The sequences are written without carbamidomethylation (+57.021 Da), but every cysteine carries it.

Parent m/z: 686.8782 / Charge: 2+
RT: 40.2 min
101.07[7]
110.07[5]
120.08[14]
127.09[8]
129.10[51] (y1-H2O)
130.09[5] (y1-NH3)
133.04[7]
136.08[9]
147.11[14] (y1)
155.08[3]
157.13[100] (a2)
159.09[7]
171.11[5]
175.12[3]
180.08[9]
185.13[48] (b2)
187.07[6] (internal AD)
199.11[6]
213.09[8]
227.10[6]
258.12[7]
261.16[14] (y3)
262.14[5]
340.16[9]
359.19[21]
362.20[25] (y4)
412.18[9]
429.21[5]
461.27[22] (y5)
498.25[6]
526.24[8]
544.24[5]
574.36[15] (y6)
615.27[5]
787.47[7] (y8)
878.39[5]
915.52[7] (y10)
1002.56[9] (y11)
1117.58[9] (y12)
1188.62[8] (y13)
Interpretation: AIADSGANVIVTGGK, probability 99%
Elemental formula: C58H101N17O21; Backbone bonds with an ion: 10 of 14; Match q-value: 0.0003; Order not fixed by the main ion series: A1-I2, G6-A7, N8-V9

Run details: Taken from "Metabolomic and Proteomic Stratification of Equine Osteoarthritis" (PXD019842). Taxon: Equus caballus. Recorded for this sample: material: synovial fluid; extract: ProteoMiner depleted. The peptides result from digestion with trypsin. Acquisition instrument: Q Exactive.